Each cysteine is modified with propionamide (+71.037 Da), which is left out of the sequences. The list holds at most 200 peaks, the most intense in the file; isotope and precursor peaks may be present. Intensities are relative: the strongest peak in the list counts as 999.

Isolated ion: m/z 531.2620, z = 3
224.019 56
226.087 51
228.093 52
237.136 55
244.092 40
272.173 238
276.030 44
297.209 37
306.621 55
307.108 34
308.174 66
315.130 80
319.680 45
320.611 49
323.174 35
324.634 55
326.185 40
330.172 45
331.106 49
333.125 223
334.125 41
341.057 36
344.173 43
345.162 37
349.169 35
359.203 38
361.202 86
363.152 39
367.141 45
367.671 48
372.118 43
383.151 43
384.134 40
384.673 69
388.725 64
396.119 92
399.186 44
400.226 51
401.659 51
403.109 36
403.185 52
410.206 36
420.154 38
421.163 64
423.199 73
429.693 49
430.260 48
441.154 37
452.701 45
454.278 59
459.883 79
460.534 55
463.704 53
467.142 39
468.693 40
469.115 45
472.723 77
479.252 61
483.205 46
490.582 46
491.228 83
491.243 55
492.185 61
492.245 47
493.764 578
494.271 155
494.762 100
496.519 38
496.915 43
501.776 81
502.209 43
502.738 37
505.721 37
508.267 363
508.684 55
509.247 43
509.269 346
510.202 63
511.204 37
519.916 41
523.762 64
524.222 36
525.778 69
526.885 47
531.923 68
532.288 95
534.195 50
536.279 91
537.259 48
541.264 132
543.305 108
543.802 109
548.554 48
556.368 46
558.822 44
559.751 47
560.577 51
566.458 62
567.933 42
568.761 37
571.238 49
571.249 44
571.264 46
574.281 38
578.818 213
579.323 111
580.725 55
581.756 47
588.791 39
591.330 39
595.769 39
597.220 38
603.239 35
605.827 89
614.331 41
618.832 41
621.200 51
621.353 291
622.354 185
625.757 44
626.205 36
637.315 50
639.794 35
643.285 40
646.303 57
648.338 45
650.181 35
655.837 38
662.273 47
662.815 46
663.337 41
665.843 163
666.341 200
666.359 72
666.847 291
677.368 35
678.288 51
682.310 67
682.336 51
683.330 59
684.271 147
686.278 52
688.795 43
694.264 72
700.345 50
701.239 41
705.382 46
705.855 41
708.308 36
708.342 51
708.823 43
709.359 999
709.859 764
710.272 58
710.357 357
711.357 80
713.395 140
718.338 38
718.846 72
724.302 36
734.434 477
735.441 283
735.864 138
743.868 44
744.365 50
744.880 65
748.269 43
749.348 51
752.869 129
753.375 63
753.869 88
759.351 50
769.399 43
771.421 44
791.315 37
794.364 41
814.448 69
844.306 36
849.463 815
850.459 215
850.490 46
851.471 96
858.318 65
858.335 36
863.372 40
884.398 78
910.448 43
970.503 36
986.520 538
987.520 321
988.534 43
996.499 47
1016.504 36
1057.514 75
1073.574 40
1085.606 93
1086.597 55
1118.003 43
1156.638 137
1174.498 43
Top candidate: SSSCAVHDLIFWR - secure, 99%
Monoisotopic mass: 1590.7613 Da; Bonds covered: 11 of 12; Measured neutral mass: 1590.764 Da; Specificity: one end was not made by the enzyme; Order not fixed by the main ion series: W12-R13
Matched peaks: int(VH) (237.136) | b3-H2O (244.092) | int(AVH) (308.174) | int(SCA) (333.125) | int(SCA) 13C (334.125) | y2-NH3 (344.173) | int(CAV) (345.162) | y5-NH3²⁺ (359.203) | y2 (361.202) | b7-H2O²⁺ (363.152) | int(SSCA) (420.154) | int(AVHD) (423.199) | y3-NH3 (491.243) | y7²⁺ (493.764) | y3 (508.267) | y8²⁺ (543.305) | y8²⁺ 13C (543.802) | y9²⁺ (578.818) | y9²⁺ 13C (579.323) | y4 (621.353) | y4 13C (622.354) | y10²⁺ (665.843) | y10²⁺ 13C (666.341) | y10²⁺ 13C2 (666.847) | y11-H2O²⁺ (700.345) | y11²⁺ (709.359) | y11²⁺ 13C (709.859) | y11²⁺ 13C2 (710.357) | y5 (734.434) | y5 13C (735.441) | y12-H2O²⁺ (743.868) | y12-NH3²⁺ (744.365) | y12²⁺ (752.869) | y12²⁺ 13C (753.375) | y6 (849.463) | y6 13C (850.459) | b8 (858.335) | y7 (986.520) | y7 13C (987.520) | y8 (1085.606) | y9 (1156.638)

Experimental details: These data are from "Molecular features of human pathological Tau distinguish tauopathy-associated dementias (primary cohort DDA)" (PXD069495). The material is from Homo sapiens. Recorded for this sample: material: cerebral cortex; clinical group: chronic traumatic encephalopathy; extract: sarkosyl-insoluble fraction. The protease used was trypsin. Instrument for these spectra: timsTOF Pro.